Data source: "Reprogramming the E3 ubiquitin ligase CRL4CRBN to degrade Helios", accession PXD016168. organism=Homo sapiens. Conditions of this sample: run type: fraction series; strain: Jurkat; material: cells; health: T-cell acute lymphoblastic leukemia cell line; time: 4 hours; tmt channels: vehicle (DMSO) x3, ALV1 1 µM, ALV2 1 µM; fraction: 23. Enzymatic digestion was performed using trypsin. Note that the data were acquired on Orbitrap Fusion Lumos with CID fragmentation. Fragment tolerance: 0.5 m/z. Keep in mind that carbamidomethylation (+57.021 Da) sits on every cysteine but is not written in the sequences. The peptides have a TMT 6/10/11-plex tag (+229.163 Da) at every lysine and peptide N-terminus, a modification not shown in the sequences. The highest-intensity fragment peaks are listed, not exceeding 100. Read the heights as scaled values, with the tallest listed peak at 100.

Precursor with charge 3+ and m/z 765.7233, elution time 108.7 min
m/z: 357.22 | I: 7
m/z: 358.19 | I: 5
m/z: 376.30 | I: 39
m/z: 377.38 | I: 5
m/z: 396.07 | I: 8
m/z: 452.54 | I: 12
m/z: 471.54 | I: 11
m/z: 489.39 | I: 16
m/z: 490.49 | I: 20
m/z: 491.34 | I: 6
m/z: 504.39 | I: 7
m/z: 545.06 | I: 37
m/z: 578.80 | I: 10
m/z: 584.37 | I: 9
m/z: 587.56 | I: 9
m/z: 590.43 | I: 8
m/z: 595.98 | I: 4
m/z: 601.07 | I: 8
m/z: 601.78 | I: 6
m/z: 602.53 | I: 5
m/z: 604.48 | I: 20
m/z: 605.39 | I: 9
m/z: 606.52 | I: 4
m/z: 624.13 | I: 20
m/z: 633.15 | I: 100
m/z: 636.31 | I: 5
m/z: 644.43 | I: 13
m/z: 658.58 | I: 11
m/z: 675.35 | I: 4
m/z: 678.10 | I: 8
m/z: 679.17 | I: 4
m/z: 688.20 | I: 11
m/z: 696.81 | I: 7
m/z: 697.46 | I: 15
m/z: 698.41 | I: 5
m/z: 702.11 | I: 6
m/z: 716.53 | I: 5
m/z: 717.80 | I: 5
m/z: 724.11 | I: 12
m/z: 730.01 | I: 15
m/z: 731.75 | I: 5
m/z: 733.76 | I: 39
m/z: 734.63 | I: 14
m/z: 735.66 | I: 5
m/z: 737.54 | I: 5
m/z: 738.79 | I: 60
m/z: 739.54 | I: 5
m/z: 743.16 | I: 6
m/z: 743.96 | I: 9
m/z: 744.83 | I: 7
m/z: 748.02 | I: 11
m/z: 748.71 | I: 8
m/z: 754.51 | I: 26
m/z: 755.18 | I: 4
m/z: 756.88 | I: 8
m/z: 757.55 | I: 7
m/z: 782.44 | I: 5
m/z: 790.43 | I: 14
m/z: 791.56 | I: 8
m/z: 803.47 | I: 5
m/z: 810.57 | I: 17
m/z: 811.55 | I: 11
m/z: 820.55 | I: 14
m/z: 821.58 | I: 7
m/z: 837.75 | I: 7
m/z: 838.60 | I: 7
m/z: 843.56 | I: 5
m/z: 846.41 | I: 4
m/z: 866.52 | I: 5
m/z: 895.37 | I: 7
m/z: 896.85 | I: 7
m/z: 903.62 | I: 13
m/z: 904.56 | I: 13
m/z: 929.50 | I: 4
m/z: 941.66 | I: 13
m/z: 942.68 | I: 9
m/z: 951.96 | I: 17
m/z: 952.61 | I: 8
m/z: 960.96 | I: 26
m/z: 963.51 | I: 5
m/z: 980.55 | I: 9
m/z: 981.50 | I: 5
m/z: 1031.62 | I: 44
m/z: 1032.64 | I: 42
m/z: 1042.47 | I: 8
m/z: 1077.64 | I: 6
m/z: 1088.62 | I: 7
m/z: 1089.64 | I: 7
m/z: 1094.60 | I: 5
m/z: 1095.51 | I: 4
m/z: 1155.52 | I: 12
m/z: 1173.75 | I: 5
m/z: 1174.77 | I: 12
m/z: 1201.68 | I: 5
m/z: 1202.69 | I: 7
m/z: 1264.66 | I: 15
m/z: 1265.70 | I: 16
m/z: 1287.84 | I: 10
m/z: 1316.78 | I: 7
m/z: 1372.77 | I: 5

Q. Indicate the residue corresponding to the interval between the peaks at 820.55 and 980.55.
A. They sit 160.00 apart, and that matches cysteine (C) with carbamidomethylation (residue mass 160.03).

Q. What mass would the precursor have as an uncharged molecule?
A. 2294.148 Da. Working: subtract the proton mass 1.00728 from the m/z, then multiply by 3.

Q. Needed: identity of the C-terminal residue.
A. K (lysine).

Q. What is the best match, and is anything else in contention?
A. QPELLMM(ox)LNCSENNK
Confidence: 0.95

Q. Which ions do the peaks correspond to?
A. 376.30 (y1), 377.38 (y1 isotope), 471.54 (b6 2+), 490.49 (y2), 491.34 (y2 isotope), 545.06 (b7 2+), 584.37 (b3), 604.48 (y3), 605.39 (y3 isotope), 658.58 (b9 2+), 678.10 (y9 2+), 697.46 (b4), 698.41 (b4 isotope), 716.53 (y4-NH3), 738.79 (b10 2+), 803.47 (y5-NH3), 810.57 (b5), 811.55 (b5 isotope), 820.55 (y5), 821.58 (y5 isotope), 903.62 (b13 2+), 941.66 (b6), 942.68 (b6 isotope), 963.51 (y6-NH3), 980.55 (y6), 981.50 (y6 isotope), 1088.62 (b7), 1094.60 (y7), 1095.51 (y7 isotope), 1201.68 (b8)

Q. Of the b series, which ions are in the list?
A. b3, b4, b5, b6, b7, b8, b9, b10 and b13.

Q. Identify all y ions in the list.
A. y1, y2, y3, y5, y6, y7 and y9.